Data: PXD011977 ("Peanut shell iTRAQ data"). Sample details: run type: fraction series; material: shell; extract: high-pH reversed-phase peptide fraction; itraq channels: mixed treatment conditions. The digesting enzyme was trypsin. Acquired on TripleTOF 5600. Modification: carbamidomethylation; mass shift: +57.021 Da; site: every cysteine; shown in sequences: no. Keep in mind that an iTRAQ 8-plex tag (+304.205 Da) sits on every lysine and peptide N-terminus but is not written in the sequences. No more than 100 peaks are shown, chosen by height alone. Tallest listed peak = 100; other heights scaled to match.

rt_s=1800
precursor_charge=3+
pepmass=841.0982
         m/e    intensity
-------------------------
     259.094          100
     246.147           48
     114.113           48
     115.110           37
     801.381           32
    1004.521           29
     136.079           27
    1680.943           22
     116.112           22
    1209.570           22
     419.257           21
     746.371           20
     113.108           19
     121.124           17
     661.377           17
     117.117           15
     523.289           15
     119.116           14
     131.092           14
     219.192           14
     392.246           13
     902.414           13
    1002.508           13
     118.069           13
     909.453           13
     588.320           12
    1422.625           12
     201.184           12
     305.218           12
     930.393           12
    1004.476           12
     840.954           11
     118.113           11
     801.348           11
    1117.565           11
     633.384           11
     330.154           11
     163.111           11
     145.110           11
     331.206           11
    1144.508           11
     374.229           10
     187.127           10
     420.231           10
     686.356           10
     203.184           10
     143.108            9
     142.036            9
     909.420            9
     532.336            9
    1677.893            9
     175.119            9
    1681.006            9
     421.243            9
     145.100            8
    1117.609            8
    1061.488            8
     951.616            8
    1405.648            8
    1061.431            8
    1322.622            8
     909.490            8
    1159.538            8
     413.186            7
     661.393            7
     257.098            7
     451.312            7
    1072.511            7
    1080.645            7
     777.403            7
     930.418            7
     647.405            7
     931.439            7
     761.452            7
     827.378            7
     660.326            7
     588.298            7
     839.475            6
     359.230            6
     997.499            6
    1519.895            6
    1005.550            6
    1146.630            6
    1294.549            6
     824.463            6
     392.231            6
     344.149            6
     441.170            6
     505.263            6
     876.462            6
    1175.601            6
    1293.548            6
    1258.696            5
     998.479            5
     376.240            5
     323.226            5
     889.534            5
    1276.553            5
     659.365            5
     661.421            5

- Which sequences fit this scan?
  #1 NIEVEDLGTSSYYSAGAEVGR (prob. 0.99)

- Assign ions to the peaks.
  113.108 -> reporter ion, 114.113 -> reporter ion, 115.110 -> reporter ion, 116.112 -> reporter ion, 117.117 -> reporter ion, 118.113 -> reporter ion, 119.116 -> reporter ion, 136.079 -> imm(Y), 175.119 -> y1, 331.206 -> y3, 419.257 -> b1, 532.336 -> b2, 588.320 -> y6, 633.384 -> a3, 661.377 -> b3, 746.371 -> y8, 909.453 -> y9, 1004.521 -> b6, 1072.511 -> y10, 1117.609 -> b7, 1159.538 -> y11

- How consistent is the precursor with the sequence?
  The theoretical value, m/z 841.0835, yields a relative error of +17.5 ppm.

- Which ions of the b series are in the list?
  b1, b2, b3, b6 and b7.

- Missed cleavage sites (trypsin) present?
  None present.